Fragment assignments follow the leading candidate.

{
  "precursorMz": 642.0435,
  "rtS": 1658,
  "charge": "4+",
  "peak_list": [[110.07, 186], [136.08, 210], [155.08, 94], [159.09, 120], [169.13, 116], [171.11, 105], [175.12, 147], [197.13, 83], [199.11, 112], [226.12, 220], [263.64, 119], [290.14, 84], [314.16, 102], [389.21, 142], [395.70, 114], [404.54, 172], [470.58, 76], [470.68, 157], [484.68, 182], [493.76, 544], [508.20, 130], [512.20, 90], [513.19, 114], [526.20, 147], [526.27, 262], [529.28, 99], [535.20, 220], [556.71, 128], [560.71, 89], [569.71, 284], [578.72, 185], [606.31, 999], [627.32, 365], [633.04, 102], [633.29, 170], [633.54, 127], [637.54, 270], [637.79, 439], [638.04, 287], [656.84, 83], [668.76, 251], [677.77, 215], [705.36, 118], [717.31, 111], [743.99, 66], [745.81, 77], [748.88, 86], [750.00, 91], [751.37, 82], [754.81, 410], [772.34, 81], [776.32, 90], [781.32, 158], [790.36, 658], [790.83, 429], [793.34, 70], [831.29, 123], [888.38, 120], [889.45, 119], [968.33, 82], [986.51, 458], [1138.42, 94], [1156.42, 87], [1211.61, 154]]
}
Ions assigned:
175.12 → y1
389.21 → y3
526.27 → y4
263.64 → y4++
627.32 → y5
314.16 → y5++
395.70 → y6++
889.45 → y7
986.51 → y8
493.76 → y8++
529.28 → y9++
1211.61 → y11
606.31 → y11++
404.54 → y11+++
656.84 → y12++
705.36 → y13++
470.58 → y13+++
748.88 → y14++
508.20 → b4
831.29 → b6
484.68 → b7++
535.20 → b8++
1156.42 → b9
578.72 → b9++
677.77 → b11++
754.81 → b13++
888.38 → b16++
526.20 → b8-H2O++
1138.42 → b9-H2O
569.71 → b9-H2O++
668.76 → b11-H2O++
745.81 → b13-H2O++
781.32 → b14-H2O++
637.54 → precursor-H2O++++
637.79 → precursor-NH3++++
155.08 → PG internal
169.13 → PV-CO internal
171.11 → PT-CO internal
197.13 → PV internal
199.11 → PT internal
226.12 → PGA internal
110.07 → imm(H)
136.08 → imm(Y)
638.04 → precursor-NH3++++ iso1
Call: C(+39.99)VQHYC(+57.02)HTSPTPGAPVYTHVDR
Assignment confidence: fair, 70%
Neutral mass: 2564.145 Da

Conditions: Recorded for this sample: run type: standard; material: synthetic tryptic peptide pool. Acquisition: HCD on Orbitrap Fusion ETD. Origin: chemical peptide synthesis.